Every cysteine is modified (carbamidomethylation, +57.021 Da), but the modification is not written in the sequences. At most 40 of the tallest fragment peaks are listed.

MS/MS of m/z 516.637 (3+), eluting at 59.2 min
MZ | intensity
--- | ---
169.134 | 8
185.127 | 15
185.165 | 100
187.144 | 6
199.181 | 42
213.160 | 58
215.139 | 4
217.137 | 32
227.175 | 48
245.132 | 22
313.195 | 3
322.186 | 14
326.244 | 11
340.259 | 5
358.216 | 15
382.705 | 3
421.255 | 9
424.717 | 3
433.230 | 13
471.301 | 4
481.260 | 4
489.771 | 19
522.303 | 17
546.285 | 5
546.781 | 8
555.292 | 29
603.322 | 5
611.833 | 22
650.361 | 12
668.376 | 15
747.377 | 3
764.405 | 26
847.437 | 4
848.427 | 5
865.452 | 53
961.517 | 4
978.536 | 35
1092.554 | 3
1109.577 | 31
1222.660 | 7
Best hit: VIILMLTNQTVHR[+10.0083]
Est. probability: 0.99
Mods: a heavy SILAC label on R13
Elemental formula: C62[13C]6H120N16[15N]4O18S
Matched intensity: 98%
Cleavages seen: 11 of 12
Species: Homo sapiens
Neutral mass: 1546.889 Da
Labelled peaks:
  185.13 y1
  185.17 a2
  187.14 int(LT-CO)
  199.18 int(II-CO)
  213.16 b2
  215.14 int(LT)
  217.14 int(LM-CO)
  227.18 int(II)
  245.13 int(LM)
  322.19 y2
  326.24 b3
  340.26 int(IIL)
  358.22 int(ILM)
  382.71 y6++
  421.26 y3
  424.72 y7-NH3++
  433.23 y7++
  471.30 int(IILM)
  481.26 y8-NH3++
  489.77 y8++
  522.30 y4
  546.29 y9-H2O++
  546.78 y9-NH3++
  555.29 y9++
  603.32 y10-NH3++
  611.83 y10++
  650.36 y5
  668.38 y11++
  747.38 y6-NH3
  764.41 y6
  847.44 y7-H2O
  848.43 y7-NH3
  865.45 y7
  961.52 y8-NH3
  978.54 y8
  1092.55 y9-NH3
  1109.58 y9
  1222.66 y10

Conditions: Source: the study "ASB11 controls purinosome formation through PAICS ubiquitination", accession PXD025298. Derived from Homo sapiens. Protease: trypsin. Peptide fragmentation: HCD.